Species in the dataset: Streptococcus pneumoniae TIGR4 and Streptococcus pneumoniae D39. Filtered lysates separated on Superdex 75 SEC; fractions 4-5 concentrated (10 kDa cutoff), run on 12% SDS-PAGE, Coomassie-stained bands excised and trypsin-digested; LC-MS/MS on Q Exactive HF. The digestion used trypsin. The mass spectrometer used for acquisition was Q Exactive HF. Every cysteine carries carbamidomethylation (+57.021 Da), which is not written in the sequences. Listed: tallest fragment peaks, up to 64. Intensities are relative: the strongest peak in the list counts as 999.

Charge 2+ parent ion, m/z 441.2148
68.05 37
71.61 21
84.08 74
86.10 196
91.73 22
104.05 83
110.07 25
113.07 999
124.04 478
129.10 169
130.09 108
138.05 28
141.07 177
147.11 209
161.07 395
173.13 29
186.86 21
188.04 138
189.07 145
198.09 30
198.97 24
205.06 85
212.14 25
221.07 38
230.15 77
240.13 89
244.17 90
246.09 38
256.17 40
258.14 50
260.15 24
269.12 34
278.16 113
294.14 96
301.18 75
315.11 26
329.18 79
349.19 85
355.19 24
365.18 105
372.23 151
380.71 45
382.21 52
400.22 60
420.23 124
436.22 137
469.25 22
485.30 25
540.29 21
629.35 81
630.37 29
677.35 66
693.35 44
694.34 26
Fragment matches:
y1	147.11
y2	294.14
y3	365.18
y4	436.22
y7	693.35
b2	189.07
b3	246.09
y1-H2O	129.10
y1-NH3	130.09
y2-CH4SO	230.15
y3-CH4SO	301.18
y4-CH4SO	372.23
b4-H2O	315.11
a2	161.07
GSI-H2O internal	240.13
GSI internal	258.14
GSIA internal	329.18
immonium K-NH3	84.08
immonium L/I	86.10
immonium M	104.05
Putative peptide: GMGSIAAM[+15.9949]K (99%)
Modifications: oxidation on M8
Error: +0.4 ppm
Observed mass: 880.415 Da
Residues whose order the peaks leave open: G1-M2, S4-I5